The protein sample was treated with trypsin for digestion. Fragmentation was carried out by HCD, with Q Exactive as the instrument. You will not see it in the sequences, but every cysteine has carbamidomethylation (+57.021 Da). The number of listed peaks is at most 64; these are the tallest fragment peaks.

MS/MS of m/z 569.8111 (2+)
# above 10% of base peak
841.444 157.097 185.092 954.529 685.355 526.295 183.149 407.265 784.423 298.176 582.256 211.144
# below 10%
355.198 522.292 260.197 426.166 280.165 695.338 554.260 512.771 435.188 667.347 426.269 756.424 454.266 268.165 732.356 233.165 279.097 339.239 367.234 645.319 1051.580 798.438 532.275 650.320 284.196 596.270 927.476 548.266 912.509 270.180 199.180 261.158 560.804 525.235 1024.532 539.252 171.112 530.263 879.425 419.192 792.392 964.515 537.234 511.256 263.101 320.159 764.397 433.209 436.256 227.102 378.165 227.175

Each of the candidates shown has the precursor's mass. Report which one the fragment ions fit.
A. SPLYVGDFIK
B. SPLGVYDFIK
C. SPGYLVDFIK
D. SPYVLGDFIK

Pick B, SPLGVYDFIK. b and y ion matches: 11 for A, 15 for B, 9 for C and 9 for D.

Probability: 0.99
Annotation: 841.44: y7, 157.10: a2, 185.09: b2, 954.53: y8, 685.36: y5, 526.30: y9++, 183.15: int. PL-CO, 407.27: y3, 784.42: y6, 298.18: b3, 211.14: int. PL, 355.20: b4, 522.29: y4, 260.20: y2, 426.17: int. YDF, 280.17: b3-H2O, 435.19: int. GVYD, 667.35: y5-H2O, 426.27: a5, 454.27: b5, 268.17: int. PLG, 732.36: b7, 233.17: int. FI-CO, 279.10: int. YD, 367.23: int. PLGV, 645.32: int. PLGVYD, 1051.58: y9, 270.18: a3, 261.16: int. FI, 560.80: p-H2O++, 525.24: int. VYDF, 539.25: int. YDFI, 171.11: int. LG, 879.43: b8, 263.10: int. DF, 320.16: int. GVY, 436.26: b5-H2O, 378.17: int. VYD